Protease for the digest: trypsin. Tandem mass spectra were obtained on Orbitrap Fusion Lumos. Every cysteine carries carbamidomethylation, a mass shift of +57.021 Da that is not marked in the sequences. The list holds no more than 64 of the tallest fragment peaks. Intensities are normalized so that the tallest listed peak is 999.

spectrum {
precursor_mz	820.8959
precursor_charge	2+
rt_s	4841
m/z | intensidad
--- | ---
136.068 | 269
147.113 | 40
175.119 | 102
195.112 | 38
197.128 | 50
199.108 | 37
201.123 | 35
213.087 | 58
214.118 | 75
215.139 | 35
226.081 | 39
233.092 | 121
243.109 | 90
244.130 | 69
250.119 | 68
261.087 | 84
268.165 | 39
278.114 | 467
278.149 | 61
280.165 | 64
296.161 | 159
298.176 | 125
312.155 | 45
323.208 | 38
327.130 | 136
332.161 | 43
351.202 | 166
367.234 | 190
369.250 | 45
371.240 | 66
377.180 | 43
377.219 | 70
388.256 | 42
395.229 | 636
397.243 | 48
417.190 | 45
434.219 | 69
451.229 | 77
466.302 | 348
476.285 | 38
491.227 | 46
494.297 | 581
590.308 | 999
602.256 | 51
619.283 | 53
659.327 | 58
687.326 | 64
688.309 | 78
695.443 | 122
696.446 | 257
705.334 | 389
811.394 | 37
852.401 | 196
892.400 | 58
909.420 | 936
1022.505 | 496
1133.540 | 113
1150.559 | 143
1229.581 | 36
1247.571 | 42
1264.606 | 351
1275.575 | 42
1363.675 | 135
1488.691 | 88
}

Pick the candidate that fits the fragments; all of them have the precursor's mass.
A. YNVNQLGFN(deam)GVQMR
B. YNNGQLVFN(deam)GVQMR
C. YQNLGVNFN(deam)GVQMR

Option A. Count the b and y ions that match: 14 for A, 7 for B and 5 for C.

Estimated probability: 0.99
Marked peaks: y1 (175.119) | y3 (434.219) | y5 (590.308) | y6 (705.334) | y7 (852.401) | y8 (909.420) | y9 (1022.505) | y10 (1150.559) | y11 (1264.606) | y12 (1363.675) | b2 (278.114) | b3 (377.180) | b4 (491.227) | b5 (619.283) | y3-NH3 (417.190) | y6-NH3 (688.309) | y8-NH3 (892.400) | y10-NH3 (1133.540) | y11-NH3 (1247.571) | b2-NH3 (261.087) | b5-NH3 (602.256) | a2 (250.119) | int NV (214.118) | int NQ (243.109)